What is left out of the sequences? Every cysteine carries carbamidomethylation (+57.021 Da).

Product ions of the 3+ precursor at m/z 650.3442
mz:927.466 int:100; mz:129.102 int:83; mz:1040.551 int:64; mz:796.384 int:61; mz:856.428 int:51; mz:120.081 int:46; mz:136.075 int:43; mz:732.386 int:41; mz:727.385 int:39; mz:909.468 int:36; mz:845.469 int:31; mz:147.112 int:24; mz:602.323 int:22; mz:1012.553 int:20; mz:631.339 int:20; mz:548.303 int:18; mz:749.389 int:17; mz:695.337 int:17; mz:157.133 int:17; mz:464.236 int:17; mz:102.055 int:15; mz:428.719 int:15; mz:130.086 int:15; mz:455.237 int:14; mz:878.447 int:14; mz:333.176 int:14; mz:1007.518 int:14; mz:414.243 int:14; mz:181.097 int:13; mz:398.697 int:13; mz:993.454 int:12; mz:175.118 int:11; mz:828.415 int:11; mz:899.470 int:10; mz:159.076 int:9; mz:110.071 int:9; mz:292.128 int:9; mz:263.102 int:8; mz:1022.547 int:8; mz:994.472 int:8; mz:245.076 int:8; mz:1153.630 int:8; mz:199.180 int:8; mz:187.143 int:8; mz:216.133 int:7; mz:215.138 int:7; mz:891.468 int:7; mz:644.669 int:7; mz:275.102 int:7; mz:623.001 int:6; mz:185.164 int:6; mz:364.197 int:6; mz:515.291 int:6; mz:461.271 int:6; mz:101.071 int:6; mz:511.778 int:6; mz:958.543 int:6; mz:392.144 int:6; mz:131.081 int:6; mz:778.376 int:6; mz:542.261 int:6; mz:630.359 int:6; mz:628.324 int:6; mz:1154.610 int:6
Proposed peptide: VIRGWDEALLTM(+15.99)SKGEK 99%
Modified residues: oxidation on M12; Chemical formula: C85H141N23O27S; Monoisotopic mass: 1948.0088 Da; Precursor mass error: +1.0 ppm; Organism: Homo sapiens; Residues the ladder does not order: V1-D6, G15-E16
Fragment assignments:
ion	m/z
y1	147.112
y3	333.176
y4	461.271
y5	548.303
y6	695.337
y7	796.384
y7++	398.697
y8	909.468
y8++	455.237
y9	1022.547
y9++	511.778
b6	727.385
b6++	364.197
b7	856.428
b7++	428.719
b8	927.466
b8++	464.236
b9	1040.551
b10	1153.630
y1-H2O	129.102
y1-NH3	130.086
y6-CH4SO	631.339
y7-CH4SO	732.386
y7-H2O	778.376
y8-CH4SO	845.469
a2	185.164
a8	899.470
a9	1012.553
precursor-NH3+++	644.669
int LT-CO	187.143
int LT	215.138
int SK	216.133
int DE	245.076
imm. E	102.055

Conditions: Species: Homo sapiens. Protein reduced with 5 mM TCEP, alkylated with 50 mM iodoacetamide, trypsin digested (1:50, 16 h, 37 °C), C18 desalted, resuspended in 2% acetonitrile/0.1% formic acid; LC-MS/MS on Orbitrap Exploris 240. Protease: trypsin. Which instrument and fragmentation? Orbitrap Exploris 240 and HCD.